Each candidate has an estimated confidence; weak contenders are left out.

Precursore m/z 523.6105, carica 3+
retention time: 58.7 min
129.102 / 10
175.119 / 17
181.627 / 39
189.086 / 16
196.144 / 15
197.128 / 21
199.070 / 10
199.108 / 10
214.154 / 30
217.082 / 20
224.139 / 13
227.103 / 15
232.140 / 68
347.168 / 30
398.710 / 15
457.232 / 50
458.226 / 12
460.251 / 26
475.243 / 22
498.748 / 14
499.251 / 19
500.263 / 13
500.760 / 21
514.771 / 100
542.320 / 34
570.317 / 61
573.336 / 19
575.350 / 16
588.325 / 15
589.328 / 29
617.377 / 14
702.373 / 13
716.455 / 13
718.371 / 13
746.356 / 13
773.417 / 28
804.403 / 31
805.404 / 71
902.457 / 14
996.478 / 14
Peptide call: RYHLPEAELLN[Deamidated]GR
Match confidence: firm
Mods: deamidation on N11 | Elemental formula: C69H109N21O21 | Precursor error: -0.6 ppm | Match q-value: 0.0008 | Measured neutral mass: 1567.810 Da | Residues the ladder does not order: R1-H3
Annotation:
mz,ion
175.119,y1
232.140,y2
347.168,y3
460.251,y4
573.336,y5
702.373,y6
773.417,y7
902.457,y8
500.263,y9(2+)
457.232,b3
570.317,b4
398.710,b6(2+)
498.748,b8(2+)
542.320,a4

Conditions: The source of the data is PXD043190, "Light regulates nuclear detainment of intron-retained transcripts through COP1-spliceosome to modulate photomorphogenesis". In terms of species, the sample is from Arabidopsis thaliana. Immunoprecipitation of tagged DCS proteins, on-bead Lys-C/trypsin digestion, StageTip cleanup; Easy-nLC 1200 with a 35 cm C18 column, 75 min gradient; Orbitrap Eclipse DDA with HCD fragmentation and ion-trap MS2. Sample conditions: genotype: DCS3 overexpression (HA tag); treatment: immunoprecipitation bait DCS3 (HA tag). Cleavage enzyme: trypsin. Frag. method: HCD.